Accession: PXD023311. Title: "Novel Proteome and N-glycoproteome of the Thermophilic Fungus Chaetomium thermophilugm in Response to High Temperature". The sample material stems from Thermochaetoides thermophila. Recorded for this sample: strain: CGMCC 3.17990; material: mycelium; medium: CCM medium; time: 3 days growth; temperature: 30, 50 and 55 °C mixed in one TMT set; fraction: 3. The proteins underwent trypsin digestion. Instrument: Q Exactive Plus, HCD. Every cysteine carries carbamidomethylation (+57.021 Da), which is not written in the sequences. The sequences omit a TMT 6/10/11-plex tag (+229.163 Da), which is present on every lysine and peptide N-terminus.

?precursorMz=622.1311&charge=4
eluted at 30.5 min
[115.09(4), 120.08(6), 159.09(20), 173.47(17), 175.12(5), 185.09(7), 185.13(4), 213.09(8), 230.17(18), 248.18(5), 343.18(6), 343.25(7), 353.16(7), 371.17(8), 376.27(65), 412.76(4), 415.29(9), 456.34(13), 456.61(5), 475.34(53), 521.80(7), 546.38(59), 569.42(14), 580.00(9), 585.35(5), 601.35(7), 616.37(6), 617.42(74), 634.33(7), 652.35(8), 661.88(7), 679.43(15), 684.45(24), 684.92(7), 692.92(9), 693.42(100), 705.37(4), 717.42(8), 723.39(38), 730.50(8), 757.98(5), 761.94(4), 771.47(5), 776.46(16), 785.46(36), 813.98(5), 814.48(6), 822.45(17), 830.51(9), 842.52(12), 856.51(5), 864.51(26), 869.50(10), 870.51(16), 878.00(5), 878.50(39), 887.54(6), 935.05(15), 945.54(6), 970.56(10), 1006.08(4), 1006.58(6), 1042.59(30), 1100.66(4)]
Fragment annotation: 376.27 y1, 475.34 y2, 546.38 y3, 617.42 y4, 730.50 y5, 1100.66 y8, 757.98 y10^2, 601.35 y13^3, 343.25 b1, 456.34 b2, 569.42 b3, 684.45 b4, 842.52 b6, 693.42 b9^2, 785.46 b11^2, 878.50 b12^2, 935.05 b13^2, 970.56 b14^2, 1006.08 b15^2, 813.98 y11-NH3^2, 1006.58 y15-H2O^2, 776.46 b11-H2O^2, 869.50 b12-H2O^2, 185.09 int(PS), 185.13 int(IA), 353.16 int(PSW-H2O), 371.17 int(PSW), 415.29 int(GK), 159.09 imm. W, 230.17 tag ion, 814.48 y11-NH3^2 iso1
Suggested sequence: LLIDTGEGKPSWIAAVK, probability 0.99
Mods: only the fixed ones
Elemental formula: C107[13C]12H196N23[15N]3O30
Mass error: +1.2 ppm
Intensity explained: 68%
Bonds covered: 13 of 16
Organism: Chaetomium thermophilum
Observed mass: 2484.495 Da
Order taken from the database: T5-G6, G8-K9, P10-S11